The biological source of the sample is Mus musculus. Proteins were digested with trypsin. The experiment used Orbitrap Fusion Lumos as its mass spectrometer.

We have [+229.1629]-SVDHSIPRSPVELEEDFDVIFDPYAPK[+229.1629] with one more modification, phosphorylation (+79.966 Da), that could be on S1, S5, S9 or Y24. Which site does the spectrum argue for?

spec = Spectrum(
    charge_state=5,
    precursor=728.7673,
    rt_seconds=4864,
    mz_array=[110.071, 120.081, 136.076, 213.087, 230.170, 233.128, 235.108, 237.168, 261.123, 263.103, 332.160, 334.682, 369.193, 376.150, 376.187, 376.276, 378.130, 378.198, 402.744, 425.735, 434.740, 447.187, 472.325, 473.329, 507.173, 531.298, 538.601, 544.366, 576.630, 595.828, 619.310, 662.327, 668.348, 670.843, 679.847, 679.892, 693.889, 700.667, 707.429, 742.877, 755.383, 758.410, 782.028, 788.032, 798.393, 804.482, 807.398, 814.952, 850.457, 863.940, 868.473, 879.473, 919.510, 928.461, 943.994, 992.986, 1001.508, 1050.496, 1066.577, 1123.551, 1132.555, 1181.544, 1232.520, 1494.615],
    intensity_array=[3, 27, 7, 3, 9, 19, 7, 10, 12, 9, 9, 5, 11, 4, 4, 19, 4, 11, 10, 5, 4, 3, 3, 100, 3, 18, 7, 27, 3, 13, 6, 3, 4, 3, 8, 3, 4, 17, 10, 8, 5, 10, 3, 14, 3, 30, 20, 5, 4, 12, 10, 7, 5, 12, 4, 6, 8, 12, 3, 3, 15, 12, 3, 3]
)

So it is S9: [+229.1629]-SVDHSIPRS[+79.9663]PVELEEDFDVIFDPYAPK[+229.1629]. The site that agrees with b5^2+ at 378.198, b5 at 755.383 and b6 at 868.473 is S9 and not S5. Localization to S9 is in line with b5^2+ at 378.198, b3 at 531.298 and b6 at 868.473; localization to S1 is not. When tested against b16^3+ at 700.667, y5 at 804.482 and b12^2+ at 807.398, the placement at S9 holds and the placement at Y24 does not.

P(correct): 99%
Fragment ions: 110.071 Imm-H, 120.081 Imm-F, 136.076 Imm-Y, 213.087 internal-DP, 230.170 tag ion, 233.128 internal-PY-CO, 235.108 internal-YA, 237.168 y2^2+, 261.123 internal-PY, 263.103 internal-DF, 332.160 internal-PYA, 334.682 b4^2+, 369.193 b5-H2O^2+, 376.150 internal-DPY, 376.187 internal-IFD, 376.276 y1, 378.130 internal-DFD, 378.198 b5^2+, 402.744 y5^2+, 425.735 b6-H2O^2+, 434.740 b6^2+, 447.187 internal-DPYA, 473.329 y2, 507.173 internal-EDFD, 531.298 b3, 538.601 b12^3+, 544.366 y3, 595.828 b9-H3PO4^2+, 619.310 b14^3+, 662.327 b15^3+, 693.889 b11-H3PO4^2+, 700.667 b16^3+, 707.429 y4, 742.877 b11^2+, 755.383 b5, 758.410 b12-H3PO4^2+, 788.032 b18^3+, 798.393 b12-H2O^2+, 804.482 y5, 807.398 b12^2+, 814.952 b13-H3PO4^2+, 850.457 b6-H2O, 863.940 b13^2+, 868.473 b6, 879.473 b14-H3PO4^2+, 919.510 y6, 928.461 b14^2+, 943.994 b15-H3PO4^2+, 992.986 b15^2+, 1001.508 b16-H3PO4^2+, 1050.496 b16^2+, 1066.577 y7, 1132.555 b18-H3PO4^2+, 1181.544 b18^2+